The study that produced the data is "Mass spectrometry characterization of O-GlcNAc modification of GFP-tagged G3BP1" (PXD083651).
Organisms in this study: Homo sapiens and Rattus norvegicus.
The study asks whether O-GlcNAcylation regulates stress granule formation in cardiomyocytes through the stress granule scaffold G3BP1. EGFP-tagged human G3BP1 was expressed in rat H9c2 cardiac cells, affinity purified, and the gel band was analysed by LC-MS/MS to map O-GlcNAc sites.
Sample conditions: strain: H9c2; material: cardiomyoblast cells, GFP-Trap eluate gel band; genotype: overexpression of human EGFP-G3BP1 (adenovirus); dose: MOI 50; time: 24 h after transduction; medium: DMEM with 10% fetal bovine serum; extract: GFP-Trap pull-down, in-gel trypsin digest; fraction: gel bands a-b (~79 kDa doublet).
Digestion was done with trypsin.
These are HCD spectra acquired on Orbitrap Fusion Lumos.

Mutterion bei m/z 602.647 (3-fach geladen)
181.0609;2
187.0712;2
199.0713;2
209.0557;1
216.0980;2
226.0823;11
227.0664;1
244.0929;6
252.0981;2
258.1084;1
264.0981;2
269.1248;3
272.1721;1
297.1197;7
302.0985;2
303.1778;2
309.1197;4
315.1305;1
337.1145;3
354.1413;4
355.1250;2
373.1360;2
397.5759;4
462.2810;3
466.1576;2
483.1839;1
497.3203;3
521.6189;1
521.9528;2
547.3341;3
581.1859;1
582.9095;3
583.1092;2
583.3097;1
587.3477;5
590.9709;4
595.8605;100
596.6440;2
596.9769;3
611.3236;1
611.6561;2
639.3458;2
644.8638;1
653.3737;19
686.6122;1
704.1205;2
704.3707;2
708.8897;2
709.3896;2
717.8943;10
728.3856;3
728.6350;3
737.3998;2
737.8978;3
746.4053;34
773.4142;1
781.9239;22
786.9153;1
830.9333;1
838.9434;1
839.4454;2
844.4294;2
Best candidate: ENAGEDPGLARQAPKPR, 99%
Share of listed intensity explained: 82%; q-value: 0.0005; Protein's organism: Homo sapiens; Neutral mass: 1804.919 Da; Order taken from the database: G8-L9, A10-A13, P14-K15, P16-R17
Annotation:
595.8605  y11(2+)
746.4053  y14(2+)
781.9239  y15(2+)
653.3737  y12(2+)
226.0823  b2-18
717.8943  y13(2+)
297.1197  b3-18
244.0929  b2
587.3477  y11-17(2+)
354.1413  b4-18
547.3341  y10(2+)
596.9769  precursor-17(3+)
497.3203  y4
462.2810  y8(2+)
737.8978  y14-17(2+)
737.3998  y14-18(2+)
187.0712  int GE
709.3896  y13-18(2+) M+1
596.6440  precursor-18(3+)
839.4454  y16(2+) M+1
355.1250  b4-17
708.8897  y13-18(2+)
373.1360  int AGED
521.9528  y15(3+) M+1
216.0980  a2
302.0985  int GED
258.1084  int AGE
521.6189  y15(3+)
838.9434  y16(2+)
644.8638  y12-17(2+)
227.0664  b2-17
773.4142  y15-17(2+)
315.1305  b3
483.1839  b5-18
272.1721  y2